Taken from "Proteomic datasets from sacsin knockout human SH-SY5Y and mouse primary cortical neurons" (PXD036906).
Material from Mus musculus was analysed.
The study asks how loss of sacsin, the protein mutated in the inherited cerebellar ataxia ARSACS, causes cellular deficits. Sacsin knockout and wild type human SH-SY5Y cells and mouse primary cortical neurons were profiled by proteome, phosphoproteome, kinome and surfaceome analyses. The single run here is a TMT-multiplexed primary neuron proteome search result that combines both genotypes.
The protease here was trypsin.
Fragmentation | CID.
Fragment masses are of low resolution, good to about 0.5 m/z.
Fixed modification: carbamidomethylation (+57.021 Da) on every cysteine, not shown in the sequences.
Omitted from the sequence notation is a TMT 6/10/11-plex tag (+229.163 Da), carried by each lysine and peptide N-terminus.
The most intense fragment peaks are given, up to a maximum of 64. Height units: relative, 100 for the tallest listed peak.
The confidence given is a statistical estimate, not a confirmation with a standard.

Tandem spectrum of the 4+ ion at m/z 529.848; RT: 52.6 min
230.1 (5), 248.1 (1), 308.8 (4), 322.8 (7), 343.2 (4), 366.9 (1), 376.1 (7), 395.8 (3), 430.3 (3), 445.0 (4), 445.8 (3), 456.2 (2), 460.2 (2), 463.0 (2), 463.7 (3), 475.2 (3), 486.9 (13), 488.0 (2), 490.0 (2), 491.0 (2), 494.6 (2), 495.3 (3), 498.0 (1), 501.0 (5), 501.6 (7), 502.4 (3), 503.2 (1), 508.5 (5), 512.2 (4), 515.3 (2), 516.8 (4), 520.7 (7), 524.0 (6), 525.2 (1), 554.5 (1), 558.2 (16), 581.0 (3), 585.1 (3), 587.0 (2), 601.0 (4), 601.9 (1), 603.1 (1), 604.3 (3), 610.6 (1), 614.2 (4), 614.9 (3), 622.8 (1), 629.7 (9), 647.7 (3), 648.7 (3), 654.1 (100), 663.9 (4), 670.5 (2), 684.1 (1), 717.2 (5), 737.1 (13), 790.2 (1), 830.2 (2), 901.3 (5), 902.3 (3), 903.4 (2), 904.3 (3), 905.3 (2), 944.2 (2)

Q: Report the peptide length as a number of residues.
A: Number of residues: 11.

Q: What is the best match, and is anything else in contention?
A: GKPMELIVGKK
Confidence: high, 99%
Other contenders: none

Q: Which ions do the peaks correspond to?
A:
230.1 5 n/a
248.1 1 n/a
308.8 4 n/a
322.8 7 n/a
343.2 4 n/a
366.9 1 n/a
376.1 7 n/a
395.8 3 n/a
430.3 3 n/a
445.0 4 n/a
445.8 3 n/a
456.2 2 n/a
460.2 2 n/a
463.0 2 n/a
463.7 3 n/a
475.2 3 n/a
486.9 13 n/a
488.0 2 n/a
490.0 2 n/a
491.0 2 n/a
494.6 2 n/a
495.3 3 n/a
498.0 1 n/a
501.0 5 n/a
501.6 7 n/a
502.4 3 n/a
503.2 1 n/a
508.5 5 n/a
512.2 4 n/a
515.3 2 n/a
516.8 4 n/a
520.7 7 n/a
524.0 6 n/a
525.2 1 n/a
554.5 1 n/a
558.2 16 b6++ or y6++
581.0 3 n/a
585.1 3 n/a
587.0 2 n/a
601.0 4 n/a
601.9 1 n/a
603.1 1 n/a
604.3 3 n/a
610.6 1 n/a
614.2 4 n/a
614.9 3 n/a
622.8 1 n/a
629.7 9 n/a
647.7 3 n/a
648.7 3 n/a
654.1 100 n/a
663.9 4 b8++
670.5 2 n/a
684.1 1 n/a
717.2 5 n/a
737.1 13 y9++
790.2 1 n/a
830.2 2 n/a
901.3 5 n/a
902.3 3 n/a
903.4 2 n/a
904.3 3 n/a
905.3 2 n/a
944.2 2 n/a

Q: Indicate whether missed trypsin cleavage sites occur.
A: 1, after K10.

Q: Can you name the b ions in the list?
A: b8.